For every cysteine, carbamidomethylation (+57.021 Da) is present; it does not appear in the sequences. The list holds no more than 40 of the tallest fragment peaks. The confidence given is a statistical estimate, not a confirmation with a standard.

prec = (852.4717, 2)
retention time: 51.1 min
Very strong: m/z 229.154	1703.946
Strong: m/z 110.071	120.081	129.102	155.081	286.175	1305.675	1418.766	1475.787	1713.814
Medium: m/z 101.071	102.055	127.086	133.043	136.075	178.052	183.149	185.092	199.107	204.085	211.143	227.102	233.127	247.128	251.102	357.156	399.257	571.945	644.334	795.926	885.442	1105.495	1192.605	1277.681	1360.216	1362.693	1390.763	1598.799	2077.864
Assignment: IPSYKWKTDSVIGPI 0.90
Modifications: none; Calculated mass: 1702.9294 Da; Error: -0.3 ppm; Intensity explained: 39%; Source protein: CUB and zona pellucida-like domain-containing protein 1 (Cuzd1, P70412); Species: Mus musculus; Measured neutral mass: 1702.929 Da; Order not shown by the fragments: S3-V11, P14-I15
Peak identities:
229.154	y2
286.175	y3
399.257	y4
795.926	y14(2+)
211.143	b2
1305.675	b11
1418.766	b12
1475.787	b13
644.334	b11-H2O(2+)
183.149	a2
1277.681	a11
1390.763	a12
136.075	immonium Y

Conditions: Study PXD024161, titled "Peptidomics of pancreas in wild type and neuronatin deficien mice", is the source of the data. Sample species: Mus musculus. Sample conditions: material: pancreas; extract: peptides, guanidine HCl extraction and solid phase extraction, reduced and alkylated. The workflow contained no protease digestion step. The instrument in this experiment was Q Exactive.